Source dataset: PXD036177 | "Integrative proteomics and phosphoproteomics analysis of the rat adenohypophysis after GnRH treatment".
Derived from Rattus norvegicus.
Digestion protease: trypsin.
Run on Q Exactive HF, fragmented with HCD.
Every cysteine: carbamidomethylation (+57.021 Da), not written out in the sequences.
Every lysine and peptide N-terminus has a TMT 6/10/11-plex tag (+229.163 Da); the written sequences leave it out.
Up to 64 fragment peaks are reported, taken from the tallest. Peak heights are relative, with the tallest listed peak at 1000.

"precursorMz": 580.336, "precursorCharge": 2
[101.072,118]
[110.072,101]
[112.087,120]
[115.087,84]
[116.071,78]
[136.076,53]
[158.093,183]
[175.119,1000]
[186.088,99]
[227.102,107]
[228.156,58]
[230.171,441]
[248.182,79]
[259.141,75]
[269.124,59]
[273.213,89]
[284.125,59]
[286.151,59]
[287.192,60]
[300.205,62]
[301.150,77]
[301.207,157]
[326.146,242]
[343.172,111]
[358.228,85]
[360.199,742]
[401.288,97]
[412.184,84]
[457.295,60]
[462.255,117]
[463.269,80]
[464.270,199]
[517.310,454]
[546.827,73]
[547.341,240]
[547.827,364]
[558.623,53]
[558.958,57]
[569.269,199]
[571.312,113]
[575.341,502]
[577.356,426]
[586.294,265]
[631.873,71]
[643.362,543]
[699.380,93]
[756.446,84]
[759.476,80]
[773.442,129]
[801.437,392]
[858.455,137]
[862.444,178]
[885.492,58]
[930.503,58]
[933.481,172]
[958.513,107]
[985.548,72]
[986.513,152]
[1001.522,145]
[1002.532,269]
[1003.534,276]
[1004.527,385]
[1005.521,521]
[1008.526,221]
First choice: GAVADLQTR - 99%
Modifications: only the fixed ones; Formula: C46[13C]4H87N14[15N]O16; Share of listed intensity explained: 28%; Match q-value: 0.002; Protein's organism: Rattus norvegicus; Specificity: one end was not made by the enzyme
Interpreted peaks:
* 101.072 = imm(Q)
* 112.087 = imm(R-17)
* 158.093 = y1-17
* 175.119 = y1
* 230.171 = whole tag
* 259.141 = y2-17
* 287.192 = b1
* 358.228 = b2
* 457.295 = b3
* 517.310 = y4
* 643.362 = b5
* 756.446 = b6
* 985.548 = b8